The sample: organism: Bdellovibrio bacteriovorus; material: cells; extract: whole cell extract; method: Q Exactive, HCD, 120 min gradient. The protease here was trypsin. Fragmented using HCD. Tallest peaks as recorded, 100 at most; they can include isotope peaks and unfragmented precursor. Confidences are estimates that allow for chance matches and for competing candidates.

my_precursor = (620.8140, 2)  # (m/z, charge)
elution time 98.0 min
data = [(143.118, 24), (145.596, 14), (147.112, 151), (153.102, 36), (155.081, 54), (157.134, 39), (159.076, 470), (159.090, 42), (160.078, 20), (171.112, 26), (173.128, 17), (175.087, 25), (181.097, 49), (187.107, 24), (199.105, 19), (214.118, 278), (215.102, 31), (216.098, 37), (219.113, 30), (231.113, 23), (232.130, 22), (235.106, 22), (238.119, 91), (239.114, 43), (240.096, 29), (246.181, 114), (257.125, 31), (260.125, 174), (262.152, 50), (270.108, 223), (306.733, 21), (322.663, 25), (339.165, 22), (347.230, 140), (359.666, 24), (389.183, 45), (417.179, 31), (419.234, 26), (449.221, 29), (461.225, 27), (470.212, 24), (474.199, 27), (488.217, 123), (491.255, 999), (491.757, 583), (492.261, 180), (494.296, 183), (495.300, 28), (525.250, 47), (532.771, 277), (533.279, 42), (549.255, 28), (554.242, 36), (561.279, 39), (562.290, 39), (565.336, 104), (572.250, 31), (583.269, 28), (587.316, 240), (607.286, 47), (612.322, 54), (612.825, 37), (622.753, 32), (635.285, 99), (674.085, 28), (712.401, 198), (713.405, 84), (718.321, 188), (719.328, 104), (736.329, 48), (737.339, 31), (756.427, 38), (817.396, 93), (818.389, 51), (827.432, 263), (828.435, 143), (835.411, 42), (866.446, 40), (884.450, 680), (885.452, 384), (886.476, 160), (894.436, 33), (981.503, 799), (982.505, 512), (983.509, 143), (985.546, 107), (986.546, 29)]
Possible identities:
#1 TGTPGDFAFTVK | firm, 99%
Molecular formula: C57H85N13O18
Monoisotopic mass: 1239.6136 Da
Explained intensity: 73%
Bond coverage: 10 of 11
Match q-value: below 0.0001
Protein match: Cytochrome c domain-containing protein (B9G79_06605, A0A1Z3N705)
Protein's organism: Bdellovibrio bacteriovorus
Order not shown by the fragments: T1-G2
Peak annotations:
| m/z | ion |
|---|---|
| 147.112 | y1 |
| 246.181 | y2 |
| 347.230 | y3 |
| 494.296 | y4 |
| 565.336 | y5 |
| 712.401 | y6 |
| 827.432 | y7 |
| 884.450 | y8 |
| 981.503 | y9 |
| 491.255 | y9++ |
| 159.076 | b2 |
| 260.125 | b3 |
| 866.446 | y8-H2O |
| 532.771 | y10-H2O++ |
| 561.279 | y11-H2O++ |
| 339.165 | b4-H2O |
| 232.130 | a3 |
| 155.081 | PG internal |
| 171.112 | TP-CO internal |
| 181.097 | TP-H2O internal |
| 199.105 | TP internal |
| 219.113 | FA internal |
| 270.108 | PGD internal |
| 417.179 | PGDF internal |
| 488.217 | PGDFA internal |
| 635.285 | PGDFAF internal |
| 160.078 | b2 isotope |
| 491.757 | y9++ isotope |
| 492.261 | y9++ 2nd isotope |
| 495.300 | y4 isotope |
| 713.405 | y6 isotope |
| 828.435 | y7 isotope |
| 885.452 | y8 isotope |
| 982.505 | y9 isotope |
| 983.509 | y9 2nd isotope |